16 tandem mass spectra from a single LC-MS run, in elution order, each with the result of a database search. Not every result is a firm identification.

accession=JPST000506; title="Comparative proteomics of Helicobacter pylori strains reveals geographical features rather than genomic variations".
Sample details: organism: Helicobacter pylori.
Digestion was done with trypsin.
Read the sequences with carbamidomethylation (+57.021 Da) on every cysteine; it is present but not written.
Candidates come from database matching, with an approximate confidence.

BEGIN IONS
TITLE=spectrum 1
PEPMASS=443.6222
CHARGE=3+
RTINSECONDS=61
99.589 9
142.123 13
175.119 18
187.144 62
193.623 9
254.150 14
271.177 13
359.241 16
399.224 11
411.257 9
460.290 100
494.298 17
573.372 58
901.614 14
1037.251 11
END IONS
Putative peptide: LTTITLLLTALR
Confidence in the match: 90%
Close rivals: none
Elemental formula: C61H113N15O17; Mass error: +0.7 ppm; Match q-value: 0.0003; Observed mass: 1327.845 Da; Order not shown by the fragments: L1-L7, A10-L11
Peak identities:
175.119	y1+
187.144	a2+
271.177	y2-NH3+
359.241	y3+
411.257	b4-H2O+
460.290	y4+
573.372	y5+

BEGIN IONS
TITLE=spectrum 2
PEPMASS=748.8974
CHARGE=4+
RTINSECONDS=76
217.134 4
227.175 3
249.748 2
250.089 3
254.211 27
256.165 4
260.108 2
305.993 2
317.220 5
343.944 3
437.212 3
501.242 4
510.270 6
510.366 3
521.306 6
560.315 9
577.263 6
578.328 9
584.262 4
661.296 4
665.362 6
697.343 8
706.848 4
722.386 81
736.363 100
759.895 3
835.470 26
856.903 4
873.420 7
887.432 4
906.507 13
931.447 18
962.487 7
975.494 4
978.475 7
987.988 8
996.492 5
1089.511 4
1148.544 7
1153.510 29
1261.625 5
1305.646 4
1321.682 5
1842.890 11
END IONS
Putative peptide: IADFLSEKPNYHVMQSIIAIGSGGFLGK
Confidence in the match: 90%
Close rivals: none
Elemental formula: C137H214N34O39S; Mass error: +2.6 ppm; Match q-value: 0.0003; Taxon: Helicobacter pylori; Observed mass: 2991.560 Da; Order not shown by the fragments: I1-L5, S6-Q15, S16-I18, G24-F25, L26-K28
Peak identities:
317.220	y3+
521.306	y5+
560.315	b5+
578.328	y6+
665.362	y7+
722.386	y8+
835.470	y9+
887.432	b15++
906.507	y10+
978.475	b17-H2O++
1261.625	b11-NH3+
1842.890	b16-H2O+
Another precursor seems to contribute: VVGFGANHLIEAIELEDHPFFVGVQFHPEFTSR (5+), giving b3+ 256.165, y4+ 510.270, y6+ 736.363, y7+ 873.420

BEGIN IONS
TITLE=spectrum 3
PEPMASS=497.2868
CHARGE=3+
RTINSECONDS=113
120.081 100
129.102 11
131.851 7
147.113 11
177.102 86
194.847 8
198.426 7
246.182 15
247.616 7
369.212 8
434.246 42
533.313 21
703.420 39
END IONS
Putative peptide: GFPTGLLTGLVGMVK
Confidence in the match: 90%
Close rivals: none
Elemental formula: C69H116N16O18S; Mass error: +0.8 ppm; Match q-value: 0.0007; Taxon: Helicobacter pylori; Observed mass: 1488.839 Da; Order not shown by the fragments: G1-T8, G9-L10, G12-M13
Peak identities:
120.081	F immonium
129.102	y1-H2O+
147.113	y1+
177.102	a2+
246.182	y2+
369.212	int PTGL
434.246	y4+
533.313	y5+
703.420	y7+

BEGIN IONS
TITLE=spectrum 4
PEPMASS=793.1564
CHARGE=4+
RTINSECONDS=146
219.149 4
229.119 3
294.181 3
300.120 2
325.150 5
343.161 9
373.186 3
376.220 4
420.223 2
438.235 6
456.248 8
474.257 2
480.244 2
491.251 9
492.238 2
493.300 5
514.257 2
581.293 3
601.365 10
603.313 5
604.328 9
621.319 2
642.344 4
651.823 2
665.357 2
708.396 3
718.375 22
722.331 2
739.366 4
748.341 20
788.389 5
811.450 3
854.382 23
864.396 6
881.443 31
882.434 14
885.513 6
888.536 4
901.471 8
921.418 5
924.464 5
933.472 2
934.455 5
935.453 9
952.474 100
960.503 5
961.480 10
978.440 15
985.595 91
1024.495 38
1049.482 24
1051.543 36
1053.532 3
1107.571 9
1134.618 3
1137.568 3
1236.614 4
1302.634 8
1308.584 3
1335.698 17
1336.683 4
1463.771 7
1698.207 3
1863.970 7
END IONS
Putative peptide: AIGPYSQAIATNDLVFVSGQLGIDASTGEFK
Confidence in the match: 90%
Close rivals: none
Elemental formula: C142H221N35O47; Mass error: -0.4 ppm; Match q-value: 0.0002; Observed mass: 3168.596 Da; Order not shown by the fragments: A1-A8, A10-D13, L14-Q20, G22-I23, A25-S26, G28-E29, F30-K31
Peak identities:
294.181	y2+
480.244	y4+
581.293	y5+
722.331	y7-NH3+
739.366	y7+
788.389	b8+
854.382	y8+
901.471	b9+
1024.495	y10+
1137.568	y11+
1302.634	b13+

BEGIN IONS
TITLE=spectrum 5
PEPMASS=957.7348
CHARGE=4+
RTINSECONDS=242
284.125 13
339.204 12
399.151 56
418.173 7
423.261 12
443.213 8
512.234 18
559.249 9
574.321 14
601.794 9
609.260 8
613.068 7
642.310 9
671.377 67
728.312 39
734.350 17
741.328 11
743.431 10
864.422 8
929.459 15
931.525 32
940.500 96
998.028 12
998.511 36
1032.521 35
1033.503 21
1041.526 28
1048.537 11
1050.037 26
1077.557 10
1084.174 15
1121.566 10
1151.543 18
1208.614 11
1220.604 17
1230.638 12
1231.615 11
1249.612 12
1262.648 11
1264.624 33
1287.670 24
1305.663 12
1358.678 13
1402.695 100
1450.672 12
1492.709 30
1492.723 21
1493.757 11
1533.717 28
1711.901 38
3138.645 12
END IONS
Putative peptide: TLNPQIAQVFISHEEGSFTPVMNGGGGQFITFYIK
Confidence in the match: 60%
Close rivals: none
Observed mass: 3826.910 Da
Peak identities:
339.204	int PQI
423.261	y3+
671.377	y5+
931.525	y7+
1032.521	y19++
1041.526	b19-H2O++
1230.638	y11+
1249.612	y23-H2O++
1287.670	y12+
1358.678	y25++

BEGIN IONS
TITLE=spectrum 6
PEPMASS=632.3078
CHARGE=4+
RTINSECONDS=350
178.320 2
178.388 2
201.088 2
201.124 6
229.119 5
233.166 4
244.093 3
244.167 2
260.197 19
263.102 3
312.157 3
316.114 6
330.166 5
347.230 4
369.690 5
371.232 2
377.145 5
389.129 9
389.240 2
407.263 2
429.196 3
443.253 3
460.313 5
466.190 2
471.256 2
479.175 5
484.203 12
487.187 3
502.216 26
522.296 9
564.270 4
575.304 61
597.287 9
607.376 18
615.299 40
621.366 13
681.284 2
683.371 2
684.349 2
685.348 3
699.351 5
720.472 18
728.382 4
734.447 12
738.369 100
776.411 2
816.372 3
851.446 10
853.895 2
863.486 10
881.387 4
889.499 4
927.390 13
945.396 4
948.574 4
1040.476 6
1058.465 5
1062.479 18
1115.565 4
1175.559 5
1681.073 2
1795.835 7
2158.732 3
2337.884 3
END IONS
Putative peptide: FNDMAGNEEAKEEVVEIVDFLK
Confidence in the match: 90%
Close rivals: none
Elemental formula: C111H172N26O39S; Mass error: +1.0 ppm; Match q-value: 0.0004; Taxon: Helicobacter pylori; Observed mass: 2525.202 Da; Order not shown by the fragments: F1-D3, M4-V15, L21-K22
Peak identities:
260.197	y2+
377.145	b3+
407.263	y3+
522.296	y4+
621.366	y5+
734.447	y6+
863.486	y7+
Another precursor seems to contribute: LGDTDLIAEVEHDYTIYGEELK (4+), giving y3+ 389.240, b5+ 502.216, y5+ 575.304, b6+ 615.299, b7+ 728.382, y6+ 738.369, y7+ 851.446, y9+ 1115.565, y15+ 1795.835

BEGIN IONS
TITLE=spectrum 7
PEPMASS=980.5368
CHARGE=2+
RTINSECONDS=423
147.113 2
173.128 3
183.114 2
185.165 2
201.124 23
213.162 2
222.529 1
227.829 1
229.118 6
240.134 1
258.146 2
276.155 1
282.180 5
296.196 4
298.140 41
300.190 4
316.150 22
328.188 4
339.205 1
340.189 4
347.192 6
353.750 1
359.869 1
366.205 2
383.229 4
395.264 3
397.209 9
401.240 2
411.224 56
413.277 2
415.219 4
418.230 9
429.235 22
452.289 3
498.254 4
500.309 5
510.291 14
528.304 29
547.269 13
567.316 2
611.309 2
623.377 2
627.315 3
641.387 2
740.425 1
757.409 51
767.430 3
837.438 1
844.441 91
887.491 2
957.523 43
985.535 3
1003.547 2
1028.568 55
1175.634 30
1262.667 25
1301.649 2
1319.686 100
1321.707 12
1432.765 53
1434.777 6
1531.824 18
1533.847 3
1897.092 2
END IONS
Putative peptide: DLSIVLGSFAISPIEAAEK
Confidence in the match: 99%
Close rivals: none
Elemental formula: C89H146N20O29; Mass error: +1.3 ppm; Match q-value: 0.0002; Observed mass: 1959.059 Da; Order not shown by the fragments: D1-L2, P13-I14
Peak identities:
147.113	y1+
185.165	int IV-CO
201.124	a2+
213.162	int IV
229.118	b2+
258.146	y2-H2O+
276.155	y2+
282.180	int SIV-H2O
298.140	b3-H2O+
300.190	int SIV
316.150	b3+
340.189	int PIE
347.192	y3+
401.240	a4+
411.224	b4-H2O+
413.277	int LSIV
418.230	y4+
429.235	b4+
500.309	a5+
510.291	b5-H2O+
528.304	b5+
547.269	y5+
623.377	b6-H2O+
641.387	b6+
757.409	y7+
767.430	b8-H2O+
844.441	y8+
957.523	y9+
985.535	b10-H2O+
1003.547	b10+
1028.568	y10+
1175.634	y11+
1262.667	y12+
1319.686	y13+
1432.765	y14+
1531.824	y15+

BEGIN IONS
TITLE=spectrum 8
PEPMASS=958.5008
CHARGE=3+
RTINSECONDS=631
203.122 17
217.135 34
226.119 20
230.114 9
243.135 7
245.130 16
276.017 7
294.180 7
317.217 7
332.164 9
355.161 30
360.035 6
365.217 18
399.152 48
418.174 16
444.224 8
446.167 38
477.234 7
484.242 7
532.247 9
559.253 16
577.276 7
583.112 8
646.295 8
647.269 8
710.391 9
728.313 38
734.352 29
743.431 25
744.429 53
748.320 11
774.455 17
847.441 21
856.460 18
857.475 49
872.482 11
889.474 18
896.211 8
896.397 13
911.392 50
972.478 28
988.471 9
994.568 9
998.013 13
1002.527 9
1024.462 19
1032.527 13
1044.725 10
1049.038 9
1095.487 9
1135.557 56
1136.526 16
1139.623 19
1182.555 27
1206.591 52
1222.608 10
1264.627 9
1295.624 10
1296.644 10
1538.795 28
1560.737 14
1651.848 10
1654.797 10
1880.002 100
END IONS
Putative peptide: MLSEFLLANPHVLLISAIYTNDNER
Confidence in the match: 90%
Close rivals: none
Elemental formula: C129H205N33O39S; Mass error: +0.4 ppm; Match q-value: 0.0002; Observed mass: 2872.481 Da; Order not shown by the fragments: M1-L2, E4-L14, N21-R25
Peak identities:
217.135	a2+
245.130	b2+
332.164	b3+
647.269	y5+
748.320	y6+
911.392	y7+
1024.462	y8+
1095.487	y9+
1182.555	y10+
1295.624	y11+

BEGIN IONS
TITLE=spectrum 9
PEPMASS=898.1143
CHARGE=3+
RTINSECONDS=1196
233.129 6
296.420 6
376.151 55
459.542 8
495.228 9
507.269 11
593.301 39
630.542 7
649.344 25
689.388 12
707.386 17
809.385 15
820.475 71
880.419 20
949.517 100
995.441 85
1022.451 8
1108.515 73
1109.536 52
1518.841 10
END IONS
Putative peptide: AHNALSLIEPYDFIIDATDNFNAK
Confidence in the match: 90%
Close rivals: none
Elemental formula: C122H182N30O39; Mass error: +1.1 ppm; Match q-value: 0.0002; Observed mass: 2691.321 Da; Order not shown by the fragments: A1-L5, S6-L7, P10-I14, T18-D19, N20-K24
Peak identities:
376.151	int PYD
507.269	b5+
593.301	y5+
707.386	b7+
809.385	y7+
820.475	b8+
880.419	y8+
949.517	b9+
995.441	y9+
1108.515	y10+

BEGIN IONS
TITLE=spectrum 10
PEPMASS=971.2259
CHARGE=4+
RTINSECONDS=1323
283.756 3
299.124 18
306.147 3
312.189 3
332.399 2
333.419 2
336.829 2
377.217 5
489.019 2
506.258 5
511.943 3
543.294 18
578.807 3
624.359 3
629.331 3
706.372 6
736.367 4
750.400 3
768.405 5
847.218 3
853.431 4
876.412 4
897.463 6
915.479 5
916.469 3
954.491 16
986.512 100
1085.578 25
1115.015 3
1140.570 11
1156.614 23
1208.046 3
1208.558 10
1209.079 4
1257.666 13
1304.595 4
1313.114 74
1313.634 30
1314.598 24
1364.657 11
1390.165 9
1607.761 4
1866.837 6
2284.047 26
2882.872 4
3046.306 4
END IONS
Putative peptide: LHPIYGSFAVATPIMGDFVQMTNNHWTFSIETTR
Confidence in the match: 90%
Close rivals: none
Elemental formula: C177H261N45O50S2; Mass error: +1.0 ppm; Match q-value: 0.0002; Taxon: Helicobacter pylori; Observed mass: 3880.874 Da; Order not shown by the fragments: L1-Y5, G6-S7, P13-I14, G16-H25, T27-F28, S29-I30, T32-R34
Peak identities:
306.147	int SFA
377.217	y3+
506.258	y4+
543.294	b10++
578.807	b11++
624.359	b5+
629.331	b12++
706.372	y6+
750.400	b7-H2O+
768.405	b7+
897.463	b8-H2O+
915.479	b8+
954.491	y8+
986.512	b9+
1085.578	b10+
1140.570	y9+
1156.614	b11+
1208.046	y20++
1257.666	b12+
1304.595	y22-NH3++
1313.114	y22++
1390.165	y24-H2O++
2284.047	y19+

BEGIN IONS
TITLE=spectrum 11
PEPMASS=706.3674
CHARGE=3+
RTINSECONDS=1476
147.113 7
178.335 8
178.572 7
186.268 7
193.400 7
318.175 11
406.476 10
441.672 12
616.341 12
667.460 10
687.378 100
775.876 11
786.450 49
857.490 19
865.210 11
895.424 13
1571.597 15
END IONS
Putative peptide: QDELLLEAFNSAVAANIGNK
Confidence in the match: 90%
Close rivals: none
Elemental formula: C92H149N25O32; Mass error: +0.2 ppm; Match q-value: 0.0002; Observed mass: 2116.080 Da; Order not shown by the fragments: Q1-S11, A15-I17, G18-N19
Peak identities:
147.113	y1+
318.175	y3+
616.341	y6+
687.378	y7+
786.450	y8+
857.490	y9+
895.424	b8-NH3+

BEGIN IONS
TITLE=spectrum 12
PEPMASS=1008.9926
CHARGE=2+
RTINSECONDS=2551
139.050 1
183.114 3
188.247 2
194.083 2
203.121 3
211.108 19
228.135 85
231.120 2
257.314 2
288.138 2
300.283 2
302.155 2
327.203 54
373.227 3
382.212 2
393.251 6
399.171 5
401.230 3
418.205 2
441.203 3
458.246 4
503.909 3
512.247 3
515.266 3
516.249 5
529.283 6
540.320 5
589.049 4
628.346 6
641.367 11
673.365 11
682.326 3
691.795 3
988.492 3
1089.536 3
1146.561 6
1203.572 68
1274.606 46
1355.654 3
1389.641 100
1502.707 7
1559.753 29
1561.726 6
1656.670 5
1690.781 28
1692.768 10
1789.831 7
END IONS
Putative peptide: VQVMGIDAGGTMTDTFFVK
Confidence in the match: 99%
Close rivals: none
Elemental formula: C89H141N21O28S2; Mass error: +0.5 ppm; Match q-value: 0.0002; Observed mass: 2015.971 Da; Order not shown by the fragments: V1-Q2, M12-D14, F17-K19
Peak identities:
211.108	b2-NH3+
228.135	b2+
288.138	int VMG
302.155	int MGI
327.203	b3+
393.251	y3+
458.246	b4+
515.266	b5+
540.320	y4+
628.346	b6+
641.367	y5+
988.492	y8+
1089.536	y9+
1146.561	y10+
1203.572	y11+
1274.606	y12+
1389.641	y13+
1502.707	y14+
1559.753	y15+
1690.781	y16+
1789.831	y17+

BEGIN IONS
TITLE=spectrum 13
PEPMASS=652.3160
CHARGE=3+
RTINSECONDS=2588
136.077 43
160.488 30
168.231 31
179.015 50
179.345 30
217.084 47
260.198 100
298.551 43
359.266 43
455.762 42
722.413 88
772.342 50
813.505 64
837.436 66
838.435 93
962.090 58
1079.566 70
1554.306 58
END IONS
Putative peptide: ESASECIVEIDESFVLK
Confidence in the match: 45%
Close rivals: ESASECVIEIDESFVLK (prob. 45%)
Observed mass: 1953.926 Da
Peak identities (top candidate):
217.084	b2+
260.198	y2+
359.266	y3+
722.413	y6+
837.436	y7+
1079.566	y9+

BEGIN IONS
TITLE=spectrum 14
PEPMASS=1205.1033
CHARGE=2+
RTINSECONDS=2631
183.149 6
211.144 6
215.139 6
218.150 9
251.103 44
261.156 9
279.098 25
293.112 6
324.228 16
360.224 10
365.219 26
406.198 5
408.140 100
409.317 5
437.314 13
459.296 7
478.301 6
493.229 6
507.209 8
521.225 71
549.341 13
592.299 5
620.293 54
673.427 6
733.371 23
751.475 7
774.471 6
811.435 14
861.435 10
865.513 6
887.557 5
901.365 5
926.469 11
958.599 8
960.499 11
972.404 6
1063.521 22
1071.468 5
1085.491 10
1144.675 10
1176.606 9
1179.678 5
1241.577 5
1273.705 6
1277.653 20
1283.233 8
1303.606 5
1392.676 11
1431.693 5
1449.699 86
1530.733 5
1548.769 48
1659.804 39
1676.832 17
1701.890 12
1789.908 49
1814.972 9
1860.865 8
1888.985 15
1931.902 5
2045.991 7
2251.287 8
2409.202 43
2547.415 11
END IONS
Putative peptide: DYEIVLQVGDTLHDFDALFAK
Confidence in the match: 50%
Close rivals: DYEIVLQVGDTLHDFDAIFAK (prob. 50%)
Observed mass: 2408.192 Da
Peak identities (top candidate):
215.139	int TL
218.150	y2+
251.103	a2+
279.098	b2+
293.112	int YE
365.219	y3+
406.198	int YEI
408.140	b3+
478.301	y4+
493.229	a4+
521.225	b4+
549.341	y5+
592.299	a5+
620.293	b5+
733.371	b6+
811.435	y7+
861.435	b7+
926.469	y8+
960.499	b8+
1063.521	y9+
1176.606	y10+
1277.653	y11+
1392.676	y12+
1431.693	y13-H2O+
1449.699	y13+
1548.769	y14+
1659.804	y15-NH3+
1676.832	y15+
1789.908	y16+
1860.865	b16+
1888.985	y17+
1931.902	b17+
2409.202	prec+

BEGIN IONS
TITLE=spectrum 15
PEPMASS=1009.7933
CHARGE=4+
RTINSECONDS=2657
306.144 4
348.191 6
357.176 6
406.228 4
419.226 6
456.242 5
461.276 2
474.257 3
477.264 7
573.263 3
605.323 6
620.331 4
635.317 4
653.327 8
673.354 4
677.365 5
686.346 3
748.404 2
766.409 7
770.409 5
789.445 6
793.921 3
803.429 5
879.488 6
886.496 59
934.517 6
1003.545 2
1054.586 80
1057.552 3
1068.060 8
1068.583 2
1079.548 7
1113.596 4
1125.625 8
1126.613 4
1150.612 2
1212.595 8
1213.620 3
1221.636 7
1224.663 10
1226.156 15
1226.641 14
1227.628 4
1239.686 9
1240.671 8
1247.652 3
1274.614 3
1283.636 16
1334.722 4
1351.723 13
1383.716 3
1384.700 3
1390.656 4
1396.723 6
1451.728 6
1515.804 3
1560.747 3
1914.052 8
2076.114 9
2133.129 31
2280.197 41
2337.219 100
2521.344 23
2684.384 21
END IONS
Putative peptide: VSTSVSFLISFALYAIGFGYFLLREEAPAPLAQAGTTK
Confidence in the match: 90%
Close rivals: none
Elemental formula: C191H291N43O53; Mass error: +1.1 ppm; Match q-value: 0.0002; Taxon: Helicobacter pylori; Observed mass: 4035.144 Da; Order not shown by the fragments: V1-V5, S6-I9, S10-L13, A15-I16, Y20-L23, P28-A29, L31-A32, G35-K38
Peak identities:
306.144	int SFA
348.191	int SFL
357.176	b4-H2O+
406.228	y4+
419.226	int ISFA
456.242	b5-H2O+
461.276	int SFLI
474.257	b5+
477.264	y5+
605.323	y6+
770.409	y15++
789.445	y8+
803.429	b8-H2O+
886.496	y9+
934.517	b9+
1003.545	b10-H2O+
1054.586	y11+
1125.625	y12+
1150.612	b11-H2O+
1221.636	b12-H2O+
1334.722	b13-H2O+
1383.716	y14+
1515.804	b14+
2076.114	y19+
2133.129	y20+
2280.197	y21+
2337.219	y22+
2521.344	y24+
2684.384	y25+

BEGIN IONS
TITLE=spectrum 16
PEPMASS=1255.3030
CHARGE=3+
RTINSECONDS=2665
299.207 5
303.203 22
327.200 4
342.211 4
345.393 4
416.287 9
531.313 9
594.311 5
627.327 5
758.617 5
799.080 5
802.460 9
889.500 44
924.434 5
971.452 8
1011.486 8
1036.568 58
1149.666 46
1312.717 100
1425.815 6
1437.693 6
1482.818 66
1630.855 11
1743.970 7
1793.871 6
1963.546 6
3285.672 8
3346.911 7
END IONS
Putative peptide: VGGIVANMNDLSTYMVENLLM(+15.99)GLYLFSSALDLGVK
Confidence in the match: 65%
Close rivals: VGGIVANMNDLSTYM(+15.99)VENLLMGLYLFSSALDLGVK (prob. 20%); VGGIVANM(+15.99)NDLSTYMVENLLMGLYLFSSALDLGVK (prob. 5%)
Observed mass: 3762.887 Da
Peak identities (top candidate):
299.207	a4+
303.203	y3+
327.200	b4+
416.287	y4+
531.313	y5+
802.460	y8+
889.500	y9+
971.452	b10+
1036.568	y10+
1149.666	y11+
1312.717	y12+
1425.815	y13+
1482.818	y14+